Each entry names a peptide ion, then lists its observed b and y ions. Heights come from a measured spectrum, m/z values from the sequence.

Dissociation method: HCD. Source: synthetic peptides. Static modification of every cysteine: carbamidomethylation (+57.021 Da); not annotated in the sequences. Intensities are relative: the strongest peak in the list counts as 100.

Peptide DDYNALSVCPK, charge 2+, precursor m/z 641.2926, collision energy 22
147.11, 2 <y1>; 231.06, 13 <b2>; 244.17, 22 <y2>; 394.12, 15 <b3>; 404.20, 38 <y3>; 444.73, 1 <y8²⁺>; 503.26, 20 <y4>; 508.17, 15 <b4>; 526.27, 20 <y9²⁺>; 579.20, 53 <b5>
583.78, 1 <y10²⁺>; 590.30, 100 <y5>; 692.29, 16 <b6>; 703.38, 91 <y6>; 774.42, 50 <y7>; 779.32, 4 <b7>; 878.39, 1 <b8>; 888.46, 44 <y8>; 1038.42, 3 <b9>; 1051.52, 8 <y9>

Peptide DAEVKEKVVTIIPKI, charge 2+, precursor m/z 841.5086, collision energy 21
260.20, 3 <y2>; 316.11, 5 <b3>; 357.25, 100 <y3>; 415.18, 4 <b4>; 470.33, 14 <y4>; 606.85, 3 <b11²⁺>; 663.39, 3 <b12²⁺>; 672.32, 3 <b6>; 683.96, 13 <y12²⁺>; 684.47, 10 <y6>
711.91, 2 <b13²⁺>; 784.00, 16 <y14²⁺>; 800.41, 5 <b7>; 882.60, 5 <y8>; 899.48, 4 <b8>; 998.55, 8 <b9>; 1010.70, 5 <y9>; 1099.60, 3 <b10>; 1139.74, 6 <y10>; 1212.68, 12 <b11>
1267.83, 3 <y11>; 1325.77, 53 <b12>

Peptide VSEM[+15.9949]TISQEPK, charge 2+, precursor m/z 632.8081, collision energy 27
147.11, 3 <y1>; 187.11, 14 <b2>; 244.17, 50 <y2>; 316.15, 9 <b3>; 373.21, 11 <y3>; 401.72, 1 <y7²⁺>; 463.19, 13 <b4>; 475.24, 17 <y8²⁺>; 501.27, 12 <y4>; 539.76, 24 <y9²⁺>
564.23, 6 <b5>; 583.27, 34 <y10²⁺>; 588.30, 100 <y5>; 677.32, 7 <b6>; 701.38, 35 <y6>; 764.35, 1 <b7>; 802.43, 55 <y7>; 892.41, 3 <b8>; 949.47, 38 <y8>; 1021.45, 8 <b9>
1078.51, 20 <y9>; 1165.54, 22 <y10>

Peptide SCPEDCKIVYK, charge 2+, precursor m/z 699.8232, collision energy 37
147.11, 71 <y1>; 248.07, 96 <b2>; 310.18, 100 <y2>; 409.24, 35 <y3>; 474.17, 25 <b4>; 522.33, 28 <y4>; 527.77, 11 <y8²⁺>; 576.29, 69 <y9²⁺>; 650.42, 13 <y5>; 810.45, 29 <y6>
925.48, 52 <y7>; 990.40, 14 <b8>; 1054.52, 40 <y8>; 1151.58, 89 <y9>

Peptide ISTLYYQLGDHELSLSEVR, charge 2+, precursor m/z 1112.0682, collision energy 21
175.12, 69 <y1>; 274.19, 40 <y2>; 415.26, 25 <b4>; 490.26, 45 <y4>; 690.38, 44 <y6>; 803.46, 20 <y7>; 823.41, 47 <y14²⁺>; 869.44, 42 <b7>; 904.94, 35 <y15²⁺>; 932.50, 23 <y8>
982.52, 24 <b8>; 1012.01, 44 <y17²⁺>; 1069.56, 66 <y9>; 1154.57, 55 <b10>; 1241.61, 100 <y11>; 1291.63, 40 <b11>; 1354.70, 69 <y12>; 1533.76, 26 <b13>; 1645.82, 47 <y14>; 1808.88, 23 <y15>